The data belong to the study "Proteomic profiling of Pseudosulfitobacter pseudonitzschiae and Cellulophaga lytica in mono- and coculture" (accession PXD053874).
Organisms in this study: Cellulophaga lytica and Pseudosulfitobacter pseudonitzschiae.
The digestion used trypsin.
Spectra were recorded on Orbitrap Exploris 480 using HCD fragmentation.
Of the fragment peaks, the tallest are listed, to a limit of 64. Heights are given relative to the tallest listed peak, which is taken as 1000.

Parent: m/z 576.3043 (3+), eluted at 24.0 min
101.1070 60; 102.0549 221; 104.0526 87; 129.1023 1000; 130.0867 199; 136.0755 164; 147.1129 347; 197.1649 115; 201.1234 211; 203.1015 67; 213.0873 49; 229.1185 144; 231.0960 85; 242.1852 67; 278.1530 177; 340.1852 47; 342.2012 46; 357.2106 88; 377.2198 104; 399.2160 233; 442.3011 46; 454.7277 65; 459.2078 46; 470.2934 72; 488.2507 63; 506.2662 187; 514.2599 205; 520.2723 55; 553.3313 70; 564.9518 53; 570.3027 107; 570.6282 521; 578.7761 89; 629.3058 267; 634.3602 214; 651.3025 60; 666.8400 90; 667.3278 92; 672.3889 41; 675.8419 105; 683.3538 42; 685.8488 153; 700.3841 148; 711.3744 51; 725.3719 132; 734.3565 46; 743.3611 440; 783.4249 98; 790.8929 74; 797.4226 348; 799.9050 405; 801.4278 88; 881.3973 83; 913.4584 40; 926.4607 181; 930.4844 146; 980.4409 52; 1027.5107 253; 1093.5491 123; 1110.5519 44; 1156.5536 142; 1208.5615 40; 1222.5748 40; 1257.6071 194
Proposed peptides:
  KLDITETEYKEVMK, 99%
Chemical formula: C76H127N17O26S
Error: +3.0 ppm
Intensity explained: 94%
Bonds covered: 13 of 13
Protein: Co-chaperone DjlA N-terminal domain-containing protein (Celly_1748, F0RBF0)
Measured neutral mass: 1725.891 Da
Residues whose order the peaks leave open: none
Annotation:
y1 147.11
y2 278.15
y3 377.22
y4 506.27
y5 634.36
y6 797.42
y6^2+ 399.22
y7 926.46
y8 1027.51
y8^2+ 514.26
y9 1156.55
y9^2+ 578.78
y10 1257.61
y10^2+ 629.31
y11^2+ 685.85
y12^2+ 743.36
y13^2+ 799.91
b2 242.19
b3 357.21
b4 470.29
b6 700.38
b7 801.43
b8 930.48
b9 1093.55
b11^2+ 675.84
b12^2+ 725.37
b13^2+ 790.89
y1-18 129.10
y1-17 130.09
y4-18 488.25
y7-18^2+ 454.73
y12-18^2+ 734.36
b3-17 340.19
b5-18 553.33
b6-17 683.35
b7-18 783.42
b8-17 913.46
b11-18^2+ 666.84
b11-17^2+ 667.33
a1 101.11
a4 442.30
a6 672.39
prec-18^3+ 570.30
prec-17^3+ 570.63
LD-28 internal 201.12
TE-28 internal 203.10
TE-18 internal 213.09
LD internal 229.12
TE internal 231.10
LDI internal 342.20
DITE internal 459.21
YKEV internal 520.27
immonium E 102.05
immonium M 104.05
immonium Y 136.08